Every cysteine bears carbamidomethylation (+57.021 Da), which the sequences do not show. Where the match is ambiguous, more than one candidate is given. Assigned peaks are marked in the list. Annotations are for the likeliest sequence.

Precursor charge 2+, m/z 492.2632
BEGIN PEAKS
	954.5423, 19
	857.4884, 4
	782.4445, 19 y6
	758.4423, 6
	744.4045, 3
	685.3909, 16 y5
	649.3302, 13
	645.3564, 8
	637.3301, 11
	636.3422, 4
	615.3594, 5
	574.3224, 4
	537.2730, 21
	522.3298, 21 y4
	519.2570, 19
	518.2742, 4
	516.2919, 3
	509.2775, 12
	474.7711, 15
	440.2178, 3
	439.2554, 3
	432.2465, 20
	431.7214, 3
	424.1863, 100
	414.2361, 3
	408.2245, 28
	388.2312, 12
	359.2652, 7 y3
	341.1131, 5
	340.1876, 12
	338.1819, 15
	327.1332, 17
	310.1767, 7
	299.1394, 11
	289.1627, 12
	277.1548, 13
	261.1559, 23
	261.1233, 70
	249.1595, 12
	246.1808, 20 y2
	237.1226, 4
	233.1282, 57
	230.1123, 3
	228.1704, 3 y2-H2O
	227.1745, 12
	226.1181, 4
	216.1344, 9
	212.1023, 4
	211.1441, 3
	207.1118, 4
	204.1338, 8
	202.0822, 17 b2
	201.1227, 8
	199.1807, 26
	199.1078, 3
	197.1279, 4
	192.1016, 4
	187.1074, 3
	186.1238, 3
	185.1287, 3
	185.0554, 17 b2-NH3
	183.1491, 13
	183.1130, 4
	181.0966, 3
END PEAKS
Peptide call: SNPYYIVK
Confidence: 99%
Mods: none; Bonds covered: 5 of 7; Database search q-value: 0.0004; From protein: Structural maintenance of chromosomes protein 3 (SMC3, Q9UQE7); Location: 133-140; Precursor neutral mass: 982.512 Da; Order taken from the database: S1-N2, V7-K8

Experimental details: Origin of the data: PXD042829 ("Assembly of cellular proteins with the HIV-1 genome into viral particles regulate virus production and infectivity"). The sample was obtained from Homo sapiens. Conditions of this sample: strain: SupT1; material: Flag immunoprecipitate from cell lysate. Enzyme used for proteolysis: trypsin. Mass spectrometer: Q Exactive. Fragments with a clear isotope pattern were recalculated as singly charged ions.